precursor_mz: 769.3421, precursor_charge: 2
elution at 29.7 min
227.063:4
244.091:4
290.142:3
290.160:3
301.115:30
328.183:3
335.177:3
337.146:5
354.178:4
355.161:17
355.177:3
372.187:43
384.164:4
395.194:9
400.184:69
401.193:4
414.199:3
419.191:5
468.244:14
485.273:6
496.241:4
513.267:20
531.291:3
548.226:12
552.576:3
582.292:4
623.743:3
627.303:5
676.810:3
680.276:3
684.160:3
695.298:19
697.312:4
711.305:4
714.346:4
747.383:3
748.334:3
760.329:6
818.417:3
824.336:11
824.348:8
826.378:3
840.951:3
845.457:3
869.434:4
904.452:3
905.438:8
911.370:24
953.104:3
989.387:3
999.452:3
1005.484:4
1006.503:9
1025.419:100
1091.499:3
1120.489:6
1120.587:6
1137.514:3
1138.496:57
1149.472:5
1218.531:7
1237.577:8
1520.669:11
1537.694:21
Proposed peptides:
1. GENVINSQ[+0.9840]FEEDR | very strong
PTMs: deamidation on Q8 | Chemical formula: C63H96N18O27 | Calculated monoisotopic mass: 1536.6692 Da | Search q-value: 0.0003 | Taxon: Caulobacter vibrioides | Order not fixed by the main ion series: G1-N3, D12-R13
Fragment annotation: 244.091 internal EN; 290.142 y2; 301.115 b3; 372.187 a4; 400.184 b4; 419.191 y3; 485.273 a5; 496.241 b5-NH3; 513.267 b5; 548.226 y4; 627.303 b6; 695.298 y5; 697.312 b7-NH3; 714.346 b7; 760.329 precursor-H2O^2; 824.348 y6; 911.370 y7; 1025.419 y8; 1120.489 y9-H2O; 1138.496 y9; 1237.577 y10

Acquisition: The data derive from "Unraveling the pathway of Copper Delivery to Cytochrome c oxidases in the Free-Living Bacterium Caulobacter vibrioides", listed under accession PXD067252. Taxon: Caulobacter vibrioides NA1000. Sample conditions: strain: NA1000; material: whole cells. The digesting enzyme was trypsin. The experiment used timsTOF Pro as its mass spectrometer.